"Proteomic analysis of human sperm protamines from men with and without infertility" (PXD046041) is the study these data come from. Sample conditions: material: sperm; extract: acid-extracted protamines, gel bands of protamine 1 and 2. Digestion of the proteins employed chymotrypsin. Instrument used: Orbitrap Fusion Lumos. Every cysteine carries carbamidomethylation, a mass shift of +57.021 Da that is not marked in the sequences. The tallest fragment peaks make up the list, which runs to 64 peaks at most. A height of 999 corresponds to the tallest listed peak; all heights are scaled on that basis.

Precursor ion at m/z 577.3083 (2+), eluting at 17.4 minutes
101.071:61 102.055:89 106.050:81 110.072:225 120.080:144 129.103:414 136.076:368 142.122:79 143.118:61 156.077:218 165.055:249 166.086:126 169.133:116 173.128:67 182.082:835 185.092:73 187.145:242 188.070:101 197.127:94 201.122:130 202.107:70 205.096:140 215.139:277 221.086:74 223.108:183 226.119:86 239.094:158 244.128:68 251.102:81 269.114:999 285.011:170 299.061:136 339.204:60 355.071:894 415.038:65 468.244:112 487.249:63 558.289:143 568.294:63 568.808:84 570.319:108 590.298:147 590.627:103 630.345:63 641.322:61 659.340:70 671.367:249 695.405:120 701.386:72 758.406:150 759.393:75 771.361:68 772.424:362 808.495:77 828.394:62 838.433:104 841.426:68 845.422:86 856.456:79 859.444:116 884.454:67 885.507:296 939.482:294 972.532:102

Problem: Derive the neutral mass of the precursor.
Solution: First m/z − 1.00728, then × 2: 1152.602 Da.

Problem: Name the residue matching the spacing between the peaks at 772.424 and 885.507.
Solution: Observed difference: 113.083. Matching residue: leucine or isoleucine (L/I). Residue mass: 113.084.

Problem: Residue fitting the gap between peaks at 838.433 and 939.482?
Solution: Peak-to-peak difference 101.049; matches threonine (T), residue mass 101.048.

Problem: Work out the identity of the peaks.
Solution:
- y1, 182.082
- y2, 269.114
- y8, 838.433
- y9, 939.482
- b2, 215.139
- b6, 630.345
- b7, 701.386
- b8, 772.424
- b9, 885.507
- b10, 972.532
- y2-H2O, 251.102
- b2-H2O, 197.127
- a2, 187.145
- E immonium, 102.055
- Y immonium, 136.076

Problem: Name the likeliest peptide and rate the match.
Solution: LTTGKEAALSY
P(correct): 99%

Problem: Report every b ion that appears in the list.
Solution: b2, b6, b7, b8, b9 and b10.